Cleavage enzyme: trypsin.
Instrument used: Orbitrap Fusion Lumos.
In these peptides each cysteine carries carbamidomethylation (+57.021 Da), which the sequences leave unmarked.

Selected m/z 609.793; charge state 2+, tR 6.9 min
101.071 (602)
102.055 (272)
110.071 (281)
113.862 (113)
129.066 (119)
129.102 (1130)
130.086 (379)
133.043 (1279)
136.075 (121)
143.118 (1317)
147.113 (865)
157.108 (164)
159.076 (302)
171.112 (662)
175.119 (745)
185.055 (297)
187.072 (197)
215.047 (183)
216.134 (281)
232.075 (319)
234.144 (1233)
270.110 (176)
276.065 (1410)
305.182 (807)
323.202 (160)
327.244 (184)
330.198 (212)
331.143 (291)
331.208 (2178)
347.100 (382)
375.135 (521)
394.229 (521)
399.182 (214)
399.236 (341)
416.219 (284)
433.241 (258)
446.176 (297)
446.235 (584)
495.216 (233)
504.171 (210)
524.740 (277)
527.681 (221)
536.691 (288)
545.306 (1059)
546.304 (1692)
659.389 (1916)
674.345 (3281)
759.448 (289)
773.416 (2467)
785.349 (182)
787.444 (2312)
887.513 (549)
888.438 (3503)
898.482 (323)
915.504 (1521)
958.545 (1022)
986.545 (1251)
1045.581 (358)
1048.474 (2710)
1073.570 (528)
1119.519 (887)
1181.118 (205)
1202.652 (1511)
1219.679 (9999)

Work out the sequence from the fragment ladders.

Charge 2+ and m/z 609.793 put the neutral mass of the precursor at 1217.571 Da.

y ions: C-terminus first, starting mass water plus a proton (19.018):
y1 175.119: +156.101 = R
y(n) 331.208: +156.089 = a gap that may be R, or G + V (this step gives no order)
y(n) 446.235: +115.027 = D
y(n) 545.306: +99.071 = V
y(n) 674.345: +129.039 = E
y(n) 773.416: +99.071 = V
y(n) 888.438: +115.022 = D
y(n) 1048.474: +160.036 = C(+57.02)
y(n) 1119.519: +71.045 = A
Going from the last y ion to the whole peptide (MH+): 99.06 = V

The b series goes from the N-terminus, and its starting value is a proton (1.007):
b2 171.112: +170.105 = a gap that may be A + V, or G + L/I (this step gives no order)
b3 331.143: +160.031 = C(+57.02)
b4 446.176: +115.033 = D

Partial sequence: VACDVEVD(156.089 Da)R.

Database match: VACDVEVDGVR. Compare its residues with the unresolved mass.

156.089 = GV (calculated 156.090)
Total: 1217.571 Da calculated, 1217.571 Da from the precursor.

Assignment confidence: 0.99
Peaks accounted for: [(102.06, "Imm-E"), (133.04, "Imm-C(cam)"), (143.12, "a2"), (157.11, "y1-H2O"), (171.11, "b2"), (175.12, "y1"), (331.14, "b3"), (331.21, "y3"), (347.10, "int. ACD"), (375.14, "int. CDV"), (446.18, "b4"), (446.24, "y4"), (524.74, "y9++"), (545.31, "y5"), (674.35, "y6"), (773.42, "y7"), (888.44, "y8"), (1048.47, "y9"), (1119.52, "y10")]
Probable second peptide in the scan: RLEFLQQASK, 2+, precursor 610.34. Ions: y1 147.11, y2 234.14, y3 305.18, b3 399.24, y4 433.24, b4 546.30, b5 659.39, b6 787.44, b7 915.50, b8 986.55, b9 1073.57